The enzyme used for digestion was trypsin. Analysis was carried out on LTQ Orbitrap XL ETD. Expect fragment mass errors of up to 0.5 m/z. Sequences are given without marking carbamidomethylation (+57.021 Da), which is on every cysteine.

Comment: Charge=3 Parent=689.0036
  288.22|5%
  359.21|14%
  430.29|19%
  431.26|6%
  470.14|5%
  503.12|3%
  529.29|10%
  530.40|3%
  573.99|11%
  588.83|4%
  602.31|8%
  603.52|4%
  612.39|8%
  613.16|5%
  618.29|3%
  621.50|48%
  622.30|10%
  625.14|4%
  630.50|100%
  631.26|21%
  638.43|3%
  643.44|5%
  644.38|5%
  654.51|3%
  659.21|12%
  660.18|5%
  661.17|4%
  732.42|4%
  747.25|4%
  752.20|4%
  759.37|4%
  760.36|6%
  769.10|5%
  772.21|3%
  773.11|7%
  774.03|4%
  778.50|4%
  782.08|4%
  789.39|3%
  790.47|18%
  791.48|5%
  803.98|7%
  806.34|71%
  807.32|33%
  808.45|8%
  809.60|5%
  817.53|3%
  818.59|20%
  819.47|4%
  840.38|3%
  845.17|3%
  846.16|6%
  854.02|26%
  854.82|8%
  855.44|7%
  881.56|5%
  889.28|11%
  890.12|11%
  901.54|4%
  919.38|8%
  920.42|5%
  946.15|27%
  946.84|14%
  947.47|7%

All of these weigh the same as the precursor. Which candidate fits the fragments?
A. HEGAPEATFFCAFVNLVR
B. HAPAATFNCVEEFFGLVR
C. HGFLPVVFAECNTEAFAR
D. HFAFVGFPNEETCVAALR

(D)

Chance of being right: 99%
Ions assigned:
- y2, 288.22
- y3, 359.21
- y4, 430.29
- y5, 529.29
- y7, 790.47
- y8, 919.38
- y11^2+, 630.50
- y13^2+, 732.42
- y15^2+, 855.44
- b4, 503.12
- b5, 602.31
- b6, 659.21
- b7, 806.34
- b10^2+, 573.99
- b14^2+, 818.59
- b15^2+, 854.02
- b16^2+, 889.28
- b17^2+, 946.15
- y11-H2O^2+, 621.50
- y4 13C, 431.26
- y5 13C, 530.40
- b6 13C, 660.18
- y7 13C, 791.48
- b7 13C, 807.32
- y8 13C, 920.42